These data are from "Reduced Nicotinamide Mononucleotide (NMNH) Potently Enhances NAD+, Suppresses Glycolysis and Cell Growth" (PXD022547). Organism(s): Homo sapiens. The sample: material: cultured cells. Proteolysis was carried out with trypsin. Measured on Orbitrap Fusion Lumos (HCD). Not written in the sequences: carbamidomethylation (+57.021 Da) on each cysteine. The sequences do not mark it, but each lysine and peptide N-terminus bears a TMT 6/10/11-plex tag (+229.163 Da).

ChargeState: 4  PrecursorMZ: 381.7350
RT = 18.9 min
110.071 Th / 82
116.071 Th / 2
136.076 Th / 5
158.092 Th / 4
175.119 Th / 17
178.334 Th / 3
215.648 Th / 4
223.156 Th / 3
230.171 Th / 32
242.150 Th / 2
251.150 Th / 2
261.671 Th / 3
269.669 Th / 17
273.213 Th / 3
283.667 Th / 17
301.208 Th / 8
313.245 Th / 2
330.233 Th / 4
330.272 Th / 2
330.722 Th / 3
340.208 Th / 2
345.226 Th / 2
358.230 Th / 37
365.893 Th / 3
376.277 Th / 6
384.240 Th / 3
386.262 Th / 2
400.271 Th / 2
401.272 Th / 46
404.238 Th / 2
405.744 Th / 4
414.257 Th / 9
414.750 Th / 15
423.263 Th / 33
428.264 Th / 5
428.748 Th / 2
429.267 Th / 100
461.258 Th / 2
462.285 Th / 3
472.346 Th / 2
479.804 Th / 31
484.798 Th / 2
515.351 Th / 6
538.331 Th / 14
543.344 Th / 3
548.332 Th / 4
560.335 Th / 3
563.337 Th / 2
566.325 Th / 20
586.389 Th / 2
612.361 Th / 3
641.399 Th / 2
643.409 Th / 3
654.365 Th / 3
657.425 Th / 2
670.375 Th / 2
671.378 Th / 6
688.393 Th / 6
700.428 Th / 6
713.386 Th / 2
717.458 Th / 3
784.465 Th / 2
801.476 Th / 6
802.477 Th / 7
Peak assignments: 110.071 is immonium H, 158.092 is y1-NH3+, 175.119 is y1+, 223.156 is int. HL-CO, 230.171 is whole tag, 242.150 is int. LQ, 251.150 is int. HL, 273.213 is a1+, 283.667 is b4++, 301.208 is b1+, 330.233 is a2+, 330.722 is y4++, 340.208 is b5++, 358.230 is b2+, 365.893 is y8+++, 401.272 is a3+, 404.238 is b6++, 414.750 is y6-NH3++, 423.263 is y6++, 429.267 is b3+, 461.258 is b8++, 479.804 is y7++, 515.351 is y2-NH3+, 538.331 is a4+, 543.344 is int. GGAK, 548.332 is y8++, 566.325 is b4+, 586.389 is y3-NH3+, 612.361 is y10++, 643.409 is y4-NH3+, 700.428 is y5-NH3+, 717.458 is y5+
Hits:
1) AGAHLQGGAKR (99%)
Modified residues: only the fixed ones; Chemical formula: C60[13C]8H116N20[15N]2O17; Calculated mass: 1522.9098 Da; Error: +0.7 ppm; Intensity explained: 81%; Backbone bonds with an ion: 9 of 10; Protein's organism: Homo sapiens; Observed mass: 1522.911 Da; Stretches of unproven order: A9-K10